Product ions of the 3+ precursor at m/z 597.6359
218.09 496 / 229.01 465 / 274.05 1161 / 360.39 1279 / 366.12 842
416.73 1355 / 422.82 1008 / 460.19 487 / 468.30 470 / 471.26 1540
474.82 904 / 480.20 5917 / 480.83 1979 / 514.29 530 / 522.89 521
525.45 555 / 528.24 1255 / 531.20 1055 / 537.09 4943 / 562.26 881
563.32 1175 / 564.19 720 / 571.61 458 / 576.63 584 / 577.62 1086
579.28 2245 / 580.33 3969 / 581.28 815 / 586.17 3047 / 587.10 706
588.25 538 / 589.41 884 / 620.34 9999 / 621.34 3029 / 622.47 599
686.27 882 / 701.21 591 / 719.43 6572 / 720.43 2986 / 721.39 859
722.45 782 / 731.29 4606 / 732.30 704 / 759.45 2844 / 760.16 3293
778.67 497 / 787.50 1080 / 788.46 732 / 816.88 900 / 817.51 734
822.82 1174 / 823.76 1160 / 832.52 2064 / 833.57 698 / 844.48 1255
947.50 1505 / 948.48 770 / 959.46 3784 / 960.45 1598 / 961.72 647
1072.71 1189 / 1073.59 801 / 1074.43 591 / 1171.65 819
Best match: (cam)-TDTRAEIDLVC(cam)ELAK
Assignment confidence: medium
Next best: TD(cam)TRAEIDLVC(cam)ELAK (very low)
Fragment assignments (best match): 218.09 is y_2, 460.19 is y_4, 620.34 is y_5, 719.43 is y_6, 360.39 is y_6^2, 832.52 is y_7, 416.73 is y_7^2, 947.50 is y_8, 759.45 is y_13^2, 816.88 is y_14^2, 274.05 is b_2, 366.12 is b_6^2, 844.48 is b_7, 422.82 is b_7^2, 959.46 is b_8, 480.20 is b_8^2, 1072.71 is b_9, 537.09 is b_9^2, 1171.65 is b_10, 586.17 is b_10^2, 787.50 is b_13^2, 822.82 is b_14^2, 514.29 is b_4-NH3, 471.26 is b_8-H2O^2, 531.20 is b_4 or y_9^2, 731.29 is b_6 or b_12^2, 621.34 is y_5 M+1, 720.43 is y_6 M+1, 833.57 is y_7 M+1, 948.48 is y_8 M+1, 960.45 is b_8 M+1, 1073.59 is b_9 M+1

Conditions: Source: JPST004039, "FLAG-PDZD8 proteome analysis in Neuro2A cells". The specimen is from Mus musculus. Conditions of this sample: strain: Neuro2A; material: cells; extract: anti-FLAG immunoprecipitate. For digestion, trypsin was used. Instrument: LTQ Orbitrap. Low-resolution MS/MS; allow 0.5 m/z on fragment masses.